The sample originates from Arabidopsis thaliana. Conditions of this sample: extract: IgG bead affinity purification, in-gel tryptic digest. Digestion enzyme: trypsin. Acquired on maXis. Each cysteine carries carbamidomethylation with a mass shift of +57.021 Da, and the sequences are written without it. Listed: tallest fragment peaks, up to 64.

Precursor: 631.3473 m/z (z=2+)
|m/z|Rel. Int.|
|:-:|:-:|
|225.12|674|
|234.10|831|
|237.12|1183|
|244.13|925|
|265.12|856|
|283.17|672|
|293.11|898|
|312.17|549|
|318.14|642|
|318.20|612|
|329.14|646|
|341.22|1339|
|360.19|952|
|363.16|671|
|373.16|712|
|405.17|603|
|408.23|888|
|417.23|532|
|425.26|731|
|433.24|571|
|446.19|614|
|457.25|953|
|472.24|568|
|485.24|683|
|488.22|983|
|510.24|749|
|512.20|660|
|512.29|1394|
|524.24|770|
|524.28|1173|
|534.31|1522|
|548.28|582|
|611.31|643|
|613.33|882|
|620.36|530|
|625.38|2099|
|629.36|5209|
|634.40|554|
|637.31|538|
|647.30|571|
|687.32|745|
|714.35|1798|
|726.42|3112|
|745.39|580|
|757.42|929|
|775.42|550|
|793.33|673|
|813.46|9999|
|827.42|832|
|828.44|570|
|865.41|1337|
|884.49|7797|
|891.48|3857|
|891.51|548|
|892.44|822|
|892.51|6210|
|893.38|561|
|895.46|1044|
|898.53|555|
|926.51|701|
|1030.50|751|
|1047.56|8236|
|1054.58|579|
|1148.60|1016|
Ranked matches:
- LTYASTLSHLR 99%
PTMs: none
Theoretical neutral mass: 1260.6826 Da
Error: -2.0 ppm
Stretches of unproven order: H9-R11
Annotation: 265.12 [internal-TY] | 360.19 [b(3)-H2O] | 408.23 [y(3)-NH3] | 425.26 [y(3)] | 512.29 [y(4)] | 524.28 [y(9)(2+)] | 625.38 [y(5)] | 726.42 [y(6)] | 813.46 [y(7)] | 884.49 [y(8)] | 1047.56 [y(9)] | 1148.60 [y(10)]